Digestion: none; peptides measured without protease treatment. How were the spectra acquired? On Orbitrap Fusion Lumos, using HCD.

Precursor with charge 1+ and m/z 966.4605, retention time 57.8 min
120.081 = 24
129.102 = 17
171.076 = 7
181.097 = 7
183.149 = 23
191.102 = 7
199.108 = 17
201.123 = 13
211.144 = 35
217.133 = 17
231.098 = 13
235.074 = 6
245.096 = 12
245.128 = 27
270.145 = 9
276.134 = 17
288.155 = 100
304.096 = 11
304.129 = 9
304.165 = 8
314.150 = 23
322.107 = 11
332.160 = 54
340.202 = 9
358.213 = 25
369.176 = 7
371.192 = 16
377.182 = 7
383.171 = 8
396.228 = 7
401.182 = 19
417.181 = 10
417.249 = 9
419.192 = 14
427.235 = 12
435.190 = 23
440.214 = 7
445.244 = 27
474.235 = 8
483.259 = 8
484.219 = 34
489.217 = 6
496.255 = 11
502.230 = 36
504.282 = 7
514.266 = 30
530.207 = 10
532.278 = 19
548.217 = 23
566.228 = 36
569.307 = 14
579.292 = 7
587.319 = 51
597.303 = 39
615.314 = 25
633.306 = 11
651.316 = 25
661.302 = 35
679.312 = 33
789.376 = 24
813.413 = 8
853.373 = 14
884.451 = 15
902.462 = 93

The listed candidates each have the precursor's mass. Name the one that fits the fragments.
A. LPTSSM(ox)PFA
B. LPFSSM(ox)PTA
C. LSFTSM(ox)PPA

B, peptide LPFSSM(ox)PTA. Matched b and y ions: 2 for A, 9 for B and 2 for C.

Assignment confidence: 99%
Explained peaks: Imm-F at 120.08, a(2) at 183.15, y(2) at 191.10, b(2) at 211.14, y(3)-H2O at 270.15, y(3) at 288.16, int(SSM(ox)-H2O) at 304.10, int(PFS-H2O) at 314.15, int(SSM(ox)) at 322.11, int(PFS) at 332.16, b(3) at 358.21, y(4)-CH4SO at 371.19, y(4)-H2O at 417.18, a(4) at 417.25, int(PFSS) at 419.19, b(4)-H2O at 427.24, y(4) at 435.19, b(4) at 445.24, a(5) at 504.28, b(5)-H2O at 514.27, b(5) at 532.28, int(PFSSM(ox)) at 566.23, b(6)-CH4SO at 615.31, a(6) at 651.32, b(6)-H2O at 661.30, b(6) at 679.31, y(8)-CH4SO at 789.38, b(8)-CH4SO at 813.41, y(8) at 853.37, prec-CH4SO at 902.46